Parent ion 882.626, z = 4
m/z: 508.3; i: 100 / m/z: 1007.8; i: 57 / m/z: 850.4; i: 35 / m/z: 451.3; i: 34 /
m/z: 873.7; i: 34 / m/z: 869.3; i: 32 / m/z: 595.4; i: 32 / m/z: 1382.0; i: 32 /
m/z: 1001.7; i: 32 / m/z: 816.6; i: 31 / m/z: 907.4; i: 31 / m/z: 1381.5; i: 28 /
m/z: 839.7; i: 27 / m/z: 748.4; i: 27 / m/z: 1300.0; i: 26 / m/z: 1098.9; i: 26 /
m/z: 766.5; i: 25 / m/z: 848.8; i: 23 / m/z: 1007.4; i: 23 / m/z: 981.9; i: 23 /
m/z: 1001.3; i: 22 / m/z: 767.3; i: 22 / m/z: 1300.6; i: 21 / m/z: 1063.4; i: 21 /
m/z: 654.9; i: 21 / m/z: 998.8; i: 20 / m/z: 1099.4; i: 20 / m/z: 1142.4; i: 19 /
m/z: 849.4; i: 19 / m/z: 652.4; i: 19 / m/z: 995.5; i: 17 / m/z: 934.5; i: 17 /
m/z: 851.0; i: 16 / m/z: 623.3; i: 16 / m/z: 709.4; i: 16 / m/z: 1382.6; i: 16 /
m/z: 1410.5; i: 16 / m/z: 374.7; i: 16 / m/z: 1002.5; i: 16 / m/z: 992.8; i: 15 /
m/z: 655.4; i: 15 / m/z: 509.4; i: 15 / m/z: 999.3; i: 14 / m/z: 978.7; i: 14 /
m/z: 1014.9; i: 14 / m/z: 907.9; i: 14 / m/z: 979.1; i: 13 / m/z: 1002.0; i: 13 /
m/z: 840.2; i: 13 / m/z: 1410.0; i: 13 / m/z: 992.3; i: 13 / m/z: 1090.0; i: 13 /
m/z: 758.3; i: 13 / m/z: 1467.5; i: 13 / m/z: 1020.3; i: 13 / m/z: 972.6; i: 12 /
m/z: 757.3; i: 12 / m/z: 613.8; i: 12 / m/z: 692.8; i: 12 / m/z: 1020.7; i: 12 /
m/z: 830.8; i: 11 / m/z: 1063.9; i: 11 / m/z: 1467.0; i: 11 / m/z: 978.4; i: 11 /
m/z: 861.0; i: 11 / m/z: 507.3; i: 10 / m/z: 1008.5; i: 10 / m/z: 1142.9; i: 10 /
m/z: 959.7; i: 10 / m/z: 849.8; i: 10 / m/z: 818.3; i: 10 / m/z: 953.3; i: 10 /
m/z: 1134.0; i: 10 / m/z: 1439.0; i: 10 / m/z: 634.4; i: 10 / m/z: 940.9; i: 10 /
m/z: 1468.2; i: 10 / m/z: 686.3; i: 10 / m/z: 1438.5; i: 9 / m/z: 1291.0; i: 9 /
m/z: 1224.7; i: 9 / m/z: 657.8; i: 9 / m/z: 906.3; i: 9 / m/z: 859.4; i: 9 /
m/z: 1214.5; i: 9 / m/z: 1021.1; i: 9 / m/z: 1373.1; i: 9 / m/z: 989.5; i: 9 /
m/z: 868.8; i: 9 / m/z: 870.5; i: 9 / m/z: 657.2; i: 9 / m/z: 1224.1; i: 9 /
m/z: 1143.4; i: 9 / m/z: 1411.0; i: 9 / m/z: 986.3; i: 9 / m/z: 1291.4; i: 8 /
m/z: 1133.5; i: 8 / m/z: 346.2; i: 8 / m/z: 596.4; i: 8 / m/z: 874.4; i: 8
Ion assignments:
m/z 508.3: y2+
m/z 451.3: y1+
m/z 595.4: y3+
m/z 1382.0: b34++
m/z 748.4: y6-H2O+
m/z 1300.0: b33++
m/z 1098.9: b27++ or y23++
m/z 766.5: y6+
m/z 848.8: b21++
m/z 1063.4: b26++
m/z 998.8: b25++
m/z 1142.4: b28++ or y24++
m/z 652.4: y4+
m/z 934.5: b24++
m/z 709.4: y5+
m/z 509.4: y2+ iso1
m/z 1410.0: b35++
m/z 1467.0: b37++
m/z 634.4: y4-H2O+
m/z 1438.5: b36++
m/z 1214.5: b30++
m/z 596.4: y3+ iso1
Suggested sequence: GGSGGSHGGGSGFGGESGGSYGGGEEASGSGGGYGGGSGK[+304.2071] (confidence 90%)
Molecular formula: C135[13C]7H208N44[15N]2O60; Theoretical neutral mass: 3526.4814 Da; Cleavages seen: 12 of 39; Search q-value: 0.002; Organism: Homo sapiens; Order not shown by the fragments: G1-Y21, A27-S30

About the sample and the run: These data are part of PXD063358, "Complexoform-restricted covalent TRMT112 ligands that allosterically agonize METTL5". Sample: Homo sapiens. Cleavage enzyme: trypsin. Fragmented by CID. The fragment scans are low resolution (about ±0.5 m/z).